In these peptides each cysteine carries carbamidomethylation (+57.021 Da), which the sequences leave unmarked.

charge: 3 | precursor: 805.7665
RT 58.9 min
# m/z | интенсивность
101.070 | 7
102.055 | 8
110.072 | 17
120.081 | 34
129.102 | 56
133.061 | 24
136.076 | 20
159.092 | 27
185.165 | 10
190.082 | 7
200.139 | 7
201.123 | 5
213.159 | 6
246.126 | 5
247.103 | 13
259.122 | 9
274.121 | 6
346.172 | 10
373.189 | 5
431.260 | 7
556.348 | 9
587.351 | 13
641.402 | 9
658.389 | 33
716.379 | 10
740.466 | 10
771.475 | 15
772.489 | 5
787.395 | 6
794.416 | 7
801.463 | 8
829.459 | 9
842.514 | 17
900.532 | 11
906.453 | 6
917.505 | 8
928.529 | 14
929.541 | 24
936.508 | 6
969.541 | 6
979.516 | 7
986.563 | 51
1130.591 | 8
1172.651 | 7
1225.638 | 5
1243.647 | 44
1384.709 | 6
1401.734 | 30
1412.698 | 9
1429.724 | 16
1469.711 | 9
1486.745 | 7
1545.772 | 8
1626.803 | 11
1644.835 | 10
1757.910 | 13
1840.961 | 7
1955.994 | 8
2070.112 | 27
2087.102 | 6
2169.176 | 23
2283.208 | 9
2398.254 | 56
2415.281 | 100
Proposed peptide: [+42.0106]-ASKKVCIVGSGNWGSAIAKIVGGN (prob. 0.95)
PTMs: acetylation on the N-terminus
Molecular formula: C105H175N31O32S
Precursor error: +1.5 ppm
Intensity explained: 69%
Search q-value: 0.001
Protein: Glycerol-3-phosphate dehydrogenase [NAD(+)], cytoplasmic (GPD1, P21695)
Protein positions: 2-25
Taxon: Homo sapiens
Matched peaks:
2415.281,parent
986.563,y11
1243.647,b12
658.389,y7
1401.734,a13
159.092,imm W
2070.112,b20
929.541,y10
133.061,y1
2169.176,b21
842.514,y9
1429.724,b13
771.475,y8
928.529,b8
247.103,y3
1757.910,b17
587.351,y6
1626.803,b16-H2O
900.532,a8
1644.835,b16
346.172,y4
716.379,b6
185.165,internal IV-CO
1469.711,b14-NH3
1412.698,b13-NH3
556.348,b5
2283.208,b23
829.459,b7
801.463,a7
190.082,y2
1486.745,b14
200.139,internal AK
1172.651,y12
969.541,y11-NH3
274.121,internal CI
787.395,b15 2+
2087.102,y21
213.159,internal IV
906.453,b18-NH3 2+
246.126,internal CI-CO
373.189,internal VCI
1225.638,b12-H2O

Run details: Derived from Homo sapiens. Sample conditions: material: jejunum biopsy tissue; extract: peptides, guanidine HCl homogenate, acetonitrile precipitation, HLB solid phase extraction, reduced and alkylated. Protease digestion: not performed. Measured on Q Exactive.